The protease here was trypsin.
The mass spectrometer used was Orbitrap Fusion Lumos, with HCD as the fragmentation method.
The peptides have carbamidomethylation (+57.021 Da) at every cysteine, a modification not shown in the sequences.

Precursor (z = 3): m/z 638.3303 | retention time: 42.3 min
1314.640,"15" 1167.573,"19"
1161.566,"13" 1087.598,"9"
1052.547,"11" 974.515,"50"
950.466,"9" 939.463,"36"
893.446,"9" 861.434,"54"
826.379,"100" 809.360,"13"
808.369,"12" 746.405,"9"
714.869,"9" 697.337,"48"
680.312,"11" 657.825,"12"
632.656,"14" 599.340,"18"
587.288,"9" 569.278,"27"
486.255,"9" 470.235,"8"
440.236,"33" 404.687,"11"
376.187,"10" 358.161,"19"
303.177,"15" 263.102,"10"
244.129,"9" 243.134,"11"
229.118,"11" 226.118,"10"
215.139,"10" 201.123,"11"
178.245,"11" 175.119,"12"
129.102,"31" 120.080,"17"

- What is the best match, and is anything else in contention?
  KDLEIFDLIEQEHQR - 99%

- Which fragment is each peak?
  y6 (826.379), b7 (861.434), b8 (974.515), y5 (697.337), y7 (939.463), y3 (440.236), y4 (569.278), int. DLE (358.161), y9 (1167.573), b5 (599.340), immonium F (120.080), y10 (1314.640), y2 (303.177), p-NH3 3+ (632.656), y6-NH3 (809.360), y6-H2O (808.369), y10 2+ (657.825), y1 (175.119), y8 (1052.547), int. DL-CO (201.123), int. DL (229.118), int. LE (243.134), y5-NH3 (680.312), y6-H2O 2+ (404.687), int. FD (263.102), int. IFD (376.187), int. LE-CO (215.139), b2-H2O (226.118), b4 (486.255), b6 (746.405), b2 (244.129), b9 (1087.598), y7 2+ (470.235)

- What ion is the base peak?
  The peak at m/z 826.379 comes from y6, that is, the last 6 residues (EQEHQR), charge 1+.

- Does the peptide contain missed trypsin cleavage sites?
  1, located after K1.

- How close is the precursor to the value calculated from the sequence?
  Theoretical m/z 638.3303; mass error 0.0 ppm.

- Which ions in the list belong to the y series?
  y1, y2, y3, y4, y5, y6, y7, y8, y9 and y10.